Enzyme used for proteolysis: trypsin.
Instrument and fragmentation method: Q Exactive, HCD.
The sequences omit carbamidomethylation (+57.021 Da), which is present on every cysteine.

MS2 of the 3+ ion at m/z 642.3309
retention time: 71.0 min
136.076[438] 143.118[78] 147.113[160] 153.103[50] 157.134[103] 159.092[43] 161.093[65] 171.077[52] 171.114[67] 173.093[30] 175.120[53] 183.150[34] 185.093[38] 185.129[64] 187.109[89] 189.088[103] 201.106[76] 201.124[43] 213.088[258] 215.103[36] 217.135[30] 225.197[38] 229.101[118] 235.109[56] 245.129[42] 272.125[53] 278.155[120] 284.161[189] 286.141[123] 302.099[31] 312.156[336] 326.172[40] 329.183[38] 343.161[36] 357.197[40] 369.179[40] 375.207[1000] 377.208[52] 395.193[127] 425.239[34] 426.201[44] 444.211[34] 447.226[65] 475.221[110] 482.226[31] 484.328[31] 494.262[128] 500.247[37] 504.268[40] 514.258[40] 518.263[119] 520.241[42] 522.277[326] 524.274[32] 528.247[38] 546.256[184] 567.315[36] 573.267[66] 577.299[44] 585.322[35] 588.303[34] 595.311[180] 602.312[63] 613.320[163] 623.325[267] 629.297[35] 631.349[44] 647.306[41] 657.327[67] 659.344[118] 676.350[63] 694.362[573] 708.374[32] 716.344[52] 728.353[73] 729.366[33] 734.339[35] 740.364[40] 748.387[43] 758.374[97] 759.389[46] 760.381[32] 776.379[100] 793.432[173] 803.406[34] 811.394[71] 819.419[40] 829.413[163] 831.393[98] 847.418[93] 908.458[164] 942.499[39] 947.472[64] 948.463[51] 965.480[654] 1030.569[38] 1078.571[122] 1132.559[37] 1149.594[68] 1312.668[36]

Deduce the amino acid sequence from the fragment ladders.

A precursor at m/z 642.3309 with charge 3+ means a neutral mass of 1923.971 Da.

y ladder as read from the C-terminus, with water plus a proton (19.018) as the base:
y1 147.113: +128.095 = K
y2 278.155: +131.042 = M
y3 375.207: +97.052 = P
y4 522.277: +147.070 = F
y5 623.325: +101.048 = T
y6 694.362: +71.037 = A
y7 793.432: +99.070 = V
y8 908.458: +115.026 = D
y9 965.480: +57.022 = G
y10 1078.571: +113.091 = L/I
y11 1149.594: +71.023 = A
y12 1312.668: +163.074 = Y
Step from the final y ion to the whole peptide (MH+): 612.31 = unidentified residues

b series, read from the N-terminus, starting from a proton (1.007):
b2 189.088: +188.081 = a gap that could be G + M, or S + T
b 514.258: +325.170 = unidentified residues
b 613.320: +99.062 = V
b 776.379: +163.059 = Y
b 847.418: +71.039 = A
b 1132.559: +285.141 = a gap that could be E + R, or V + W

Combined: <gap 188.081><gap 325.170>VYALGDVATFPMK. These steps give only the mass of each gap. Mass does not tell L from I, so L stands for either.

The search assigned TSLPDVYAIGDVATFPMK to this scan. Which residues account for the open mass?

TS accounts for the 188.081 gap (calc. 188.080).
LPD accounts for the 325.170 gap (calc. 325.164).
Whole peptide: calculated 1923.965 Da, measured 1923.971.

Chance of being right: 99%
Ion assignments: imm(Y) at 136.076, internal IG-CO at 143.118, y1 at 147.113, internal AI-CO at 157.134, a2 at 161.093, b2-H2O at 171.077, internal IG at 171.114, internal AT at 173.093, internal PD-CO at 185.093, internal AI at 185.129, internal DV-CO at 187.109, b2 at 189.088, internal PM-CO at 201.106, internal SL at 201.124, internal PD at 213.088, internal DV at 215.103, internal FP-CO at 217.135, internal PM at 229.101, internal YA at 235.109, internal FP at 245.129, internal GDV at 272.125, y2 at 278.155, b3-H2O at 284.161, internal IGD at 286.141, internal PDV at 312.156, internal LPD at 326.172, internal GDVA at 343.161, y3-H2O at 357.197, y3 at 375.207, internal LPDV at 425.239, internal PDVY at 475.221, y4-H2O at 504.268, b5 at 514.258, y4 at 522.277, internal PDVYA at 546.256, a6 at 585.322, b6-H2O at 595.311, b6 at 613.320, y5 at 623.325, internal PDVYAI at 659.344, y6-H2O at 676.350, y6 at 694.362, a7 at 748.387, b7-H2O at 758.374, b7 at 776.379, y7 at 793.432, y15-H2O++ at 803.406, b8-H2O at 829.413, b8 at 847.418, y8 at 908.458, b9-H2O at 942.499, y9-H2O at 947.472, y9 at 965.480, y10 at 1078.571, b11 at 1132.559, y11 at 1149.594, y12 at 1312.668